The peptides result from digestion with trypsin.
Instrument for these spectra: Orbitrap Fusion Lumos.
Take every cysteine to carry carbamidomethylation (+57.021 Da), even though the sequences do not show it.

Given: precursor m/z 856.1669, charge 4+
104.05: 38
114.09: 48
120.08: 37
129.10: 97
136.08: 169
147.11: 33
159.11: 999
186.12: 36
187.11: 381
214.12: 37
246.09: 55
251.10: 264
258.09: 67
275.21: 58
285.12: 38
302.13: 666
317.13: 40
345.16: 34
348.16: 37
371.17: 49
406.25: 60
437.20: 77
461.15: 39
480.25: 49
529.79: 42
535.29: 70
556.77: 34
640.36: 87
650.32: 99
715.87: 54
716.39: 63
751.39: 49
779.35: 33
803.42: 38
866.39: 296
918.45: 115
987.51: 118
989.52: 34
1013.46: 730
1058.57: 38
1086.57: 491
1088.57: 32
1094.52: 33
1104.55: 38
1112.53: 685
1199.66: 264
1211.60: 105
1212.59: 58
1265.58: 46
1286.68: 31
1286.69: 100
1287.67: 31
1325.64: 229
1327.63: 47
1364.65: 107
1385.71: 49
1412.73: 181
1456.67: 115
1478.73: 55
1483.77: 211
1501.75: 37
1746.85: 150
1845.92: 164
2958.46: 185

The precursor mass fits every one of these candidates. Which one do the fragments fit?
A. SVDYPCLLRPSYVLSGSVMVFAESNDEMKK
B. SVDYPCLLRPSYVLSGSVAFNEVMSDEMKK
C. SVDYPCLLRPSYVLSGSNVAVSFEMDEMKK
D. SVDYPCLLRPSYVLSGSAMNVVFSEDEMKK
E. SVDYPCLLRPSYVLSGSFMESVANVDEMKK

D
The number of matched b and y ions is 8 for A, 8 for B, 8 for C, 16 for D and 8 for E.

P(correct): 0.99
Identified fragments:
147.11	y1
275.21	y2
406.25	y3
535.29	y4
650.32	y5
779.35	y6
866.39	y7
1013.46	y8
1112.53	y9
556.77	y9^2+
1211.60	y10
1325.64	y11
1456.67	y12
187.11	b2
302.13	b3
1104.55	b9
129.10	y1-18
1094.52	y9-18
159.11	a2
186.12	internal NV-28
214.12	internal NV
246.09	internal MN
251.10	internal SY
258.09	internal PC
317.13	internal AMN
345.16	internal MNV
348.16	internal PSY
371.17	internal PCL
461.15	internal SEDE
640.36	internal PCLLR
104.05	immonium M
120.08	immonium F
136.08	immonium Y